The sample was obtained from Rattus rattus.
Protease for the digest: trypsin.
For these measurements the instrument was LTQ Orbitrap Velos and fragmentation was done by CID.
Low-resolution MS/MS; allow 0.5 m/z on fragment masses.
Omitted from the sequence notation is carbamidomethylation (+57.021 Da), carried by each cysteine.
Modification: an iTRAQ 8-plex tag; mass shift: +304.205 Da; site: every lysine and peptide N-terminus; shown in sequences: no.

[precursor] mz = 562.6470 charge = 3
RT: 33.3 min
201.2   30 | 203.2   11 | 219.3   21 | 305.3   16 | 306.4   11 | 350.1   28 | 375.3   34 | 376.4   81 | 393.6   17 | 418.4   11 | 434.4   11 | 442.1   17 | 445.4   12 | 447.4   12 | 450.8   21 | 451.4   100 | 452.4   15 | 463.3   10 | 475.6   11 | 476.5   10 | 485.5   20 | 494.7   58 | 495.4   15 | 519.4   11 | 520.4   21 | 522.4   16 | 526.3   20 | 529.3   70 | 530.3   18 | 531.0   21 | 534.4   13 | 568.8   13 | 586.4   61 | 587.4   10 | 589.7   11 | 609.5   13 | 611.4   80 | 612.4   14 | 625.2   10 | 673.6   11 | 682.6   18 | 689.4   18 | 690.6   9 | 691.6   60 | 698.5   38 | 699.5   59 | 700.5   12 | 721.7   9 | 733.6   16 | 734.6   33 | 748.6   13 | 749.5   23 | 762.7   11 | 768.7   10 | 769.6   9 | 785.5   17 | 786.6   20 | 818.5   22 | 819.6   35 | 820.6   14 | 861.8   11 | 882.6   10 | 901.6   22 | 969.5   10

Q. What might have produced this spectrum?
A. APILSDSSCK, 0.99

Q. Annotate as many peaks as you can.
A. 376.4 b1, 434.4 y1-NH3, 445.4 a2, 450.8 y5^2, 451.4 y1 or b6^2, 494.7 y6^2 or b7^2, 529.3 b8-H2O^2, 586.4 b3, 587.4 b3+i, 609.5 b9-H2O^2, 611.4 y2, 612.4 y2+i, 698.5 y3, 699.5 b4, 700.5 b4+i, 785.5 y4, 786.6 b5, 901.6 b6

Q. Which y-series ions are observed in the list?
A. y2, y3, y4 and y5.